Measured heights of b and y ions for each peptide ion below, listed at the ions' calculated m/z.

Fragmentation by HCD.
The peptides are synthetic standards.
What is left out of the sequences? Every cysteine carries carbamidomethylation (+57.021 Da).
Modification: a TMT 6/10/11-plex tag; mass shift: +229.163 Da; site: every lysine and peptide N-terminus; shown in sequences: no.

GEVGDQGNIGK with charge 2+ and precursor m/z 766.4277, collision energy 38
m=287.1917 i=140 b1
m=376.2757 i=300 y1
m=416.2343 i=649 b2
m=433.2972 i=609 y2
m=515.3027 i=230 b3
m=546.3813 i=200 y3
m=572.3242 i=130 b4
m=660.4242 i=70 y4
m=687.3511 i=999 b5
m=717.4457 i=230 y5
m=815.4097 i=130 b6
m=845.5042 i=470 y6
m=872.4312 i=90 b7
m=960.5312 i=60 y7
m=986.4741 i=280 b8
m=1017.5526 i=170 y8
m=1099.5581 i=90 b9
m=1116.6211 i=60 y9
m=1156.5796 i=60 b10

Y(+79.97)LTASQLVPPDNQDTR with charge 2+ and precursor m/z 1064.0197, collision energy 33
m=175.1190 i=50 y1
m=276.1666 i=290 y2
m=391.1936 i=20 y3
m=473.1999 i=110 b1
m=519.2521 i=20 y4
m=586.2839 i=80 b2
m=633.2951 i=250 y5
m=687.3316 i=60 b3
m=748.3220 i=50 y6
m=758.3687 i=70 b4
m=845.4008 i=100 b5
m=942.4276 i=999 y8
m=973.4594 i=110 b6
m=1041.4960 i=90 y9
m=1086.5433 i=270 b7
m=1154.5801 i=40 y10
m=1185.6118 i=519 b8
m=1282.6385 i=20 y11
m=1369.6707 i=50 y12
m=1440.7078 i=30 y13
m=1494.7443 i=20 b11
m=1541.7554 i=30 y14
m=1654.8395 i=20 y15
m=1851.8727 i=10 b14

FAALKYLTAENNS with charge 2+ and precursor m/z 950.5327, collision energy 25
m=377.2386 i=140 b1
m=448.2757 i=170 b2
m=463.1783 i=70 y4
m=519.3129 i=70 b3
m=576.8627 i=80 b6++
m=632.3969 i=120 b4
m=633.4047 i=260 b7++
m=635.2631 i=90 y6
m=683.9286 i=310 b8++
m=719.4471 i=340 b9++
m=762.4170 i=160 y12++
m=783.9684 i=739 b10++
m=840.9899 i=569 b11++
m=898.0114 i=999 b12++
m=1152.7181 i=100 b6
m=1265.8022 i=150 b7
m=1268.6685 i=120 y9
m=1366.8499 i=90 b8
m=1381.7524 i=90 y10
m=1452.7896 i=70 y11
m=1523.8267 i=100 y12
m=1566.9296 i=80 b10